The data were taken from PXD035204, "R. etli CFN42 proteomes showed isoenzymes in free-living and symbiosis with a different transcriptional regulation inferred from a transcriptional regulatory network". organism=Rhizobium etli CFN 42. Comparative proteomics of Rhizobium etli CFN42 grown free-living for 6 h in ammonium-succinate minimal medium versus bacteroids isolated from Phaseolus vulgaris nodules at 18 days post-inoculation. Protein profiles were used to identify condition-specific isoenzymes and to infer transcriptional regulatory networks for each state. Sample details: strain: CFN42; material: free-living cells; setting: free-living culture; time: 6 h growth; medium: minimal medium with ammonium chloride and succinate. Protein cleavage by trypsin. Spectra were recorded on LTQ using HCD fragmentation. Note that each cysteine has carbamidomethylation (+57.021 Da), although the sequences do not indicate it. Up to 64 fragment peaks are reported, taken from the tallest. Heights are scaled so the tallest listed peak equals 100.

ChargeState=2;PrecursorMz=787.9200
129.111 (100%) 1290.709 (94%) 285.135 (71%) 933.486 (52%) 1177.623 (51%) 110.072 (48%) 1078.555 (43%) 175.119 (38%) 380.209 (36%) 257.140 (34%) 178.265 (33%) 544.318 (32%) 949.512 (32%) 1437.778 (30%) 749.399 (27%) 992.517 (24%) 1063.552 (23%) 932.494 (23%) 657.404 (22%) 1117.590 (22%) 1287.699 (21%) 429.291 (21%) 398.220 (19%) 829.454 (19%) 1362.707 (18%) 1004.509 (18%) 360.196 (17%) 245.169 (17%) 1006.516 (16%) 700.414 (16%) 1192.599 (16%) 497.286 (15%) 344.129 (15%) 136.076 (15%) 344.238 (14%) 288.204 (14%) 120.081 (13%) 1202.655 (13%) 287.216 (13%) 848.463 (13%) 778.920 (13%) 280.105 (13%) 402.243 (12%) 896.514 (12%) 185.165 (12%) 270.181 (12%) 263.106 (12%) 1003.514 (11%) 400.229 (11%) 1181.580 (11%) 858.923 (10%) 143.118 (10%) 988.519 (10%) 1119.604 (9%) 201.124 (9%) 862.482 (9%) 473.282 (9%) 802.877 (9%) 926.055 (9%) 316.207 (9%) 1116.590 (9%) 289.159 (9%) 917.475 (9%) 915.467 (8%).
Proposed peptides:
  HFLVETVFAGGEIR (almost certain)
Mods: none
Molecular formula: C73H111N19O20
Calculated mass: 1573.8253 Da
Explained intensity: 44%
Protein match: 4-deoxy-L-threo-5-hexosulose-uronate ketol-isomerase (kduI, Q2K139)
Position in protein: 25-38
Species: Rhizobium etli
Residues the ladder does not order: F8-E12
Fragment ions: {"175.119": "y1 +R", "288.204": "y2 +I", "749.399": "y7", "848.463": "y8 +V", "949.512": "y9 +T", "1078.555": "y10 +E", "1177.623": "y11 +V", "1290.709": "y12 +L", "1437.778": "y13 +F", "285.135": "b2 +HF", "398.220": "b3 +L", "497.286": "b4 +V", "932.494": "y9-17", "380.209": "b3-18", "257.140": "a2", "778.920": "precursor-18^2", "201.124": "internal-TV", "110.072": "immonium H", "120.081": "immonium F"}